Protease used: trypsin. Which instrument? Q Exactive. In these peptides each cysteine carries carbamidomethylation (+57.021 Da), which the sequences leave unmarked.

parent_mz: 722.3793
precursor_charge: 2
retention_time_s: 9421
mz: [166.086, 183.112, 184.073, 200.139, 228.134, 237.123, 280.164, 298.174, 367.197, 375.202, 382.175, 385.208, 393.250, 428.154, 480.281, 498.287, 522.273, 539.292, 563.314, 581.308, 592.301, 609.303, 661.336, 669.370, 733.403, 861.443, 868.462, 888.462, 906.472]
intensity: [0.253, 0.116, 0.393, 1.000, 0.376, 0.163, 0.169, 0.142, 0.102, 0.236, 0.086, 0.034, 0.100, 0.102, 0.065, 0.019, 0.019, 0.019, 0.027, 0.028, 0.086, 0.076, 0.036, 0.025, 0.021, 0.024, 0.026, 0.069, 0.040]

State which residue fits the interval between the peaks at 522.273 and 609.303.
Observed 87.030, residue mass 87.032, matched to serine (S).

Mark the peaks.
- y1 +F, 166.09
- y2 +A, 237.12
- b2 +NI, 228.13
- b3 +F, 375.20
- b4 +F, 522.27
- b5 +S, 609.30
- b8 +PLS, 906.47
- b8-H2O, 888.46
- a2, 200.14
- a5, 581.31
- internal-SPL-H2O, 280.16
- internal-SPL, 298.17
- internal-FFS, 382.18
- internal-SPLS, 385.21

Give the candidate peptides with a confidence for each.
NIFFSPLSISTAF
ID confidence: almost certain, 99%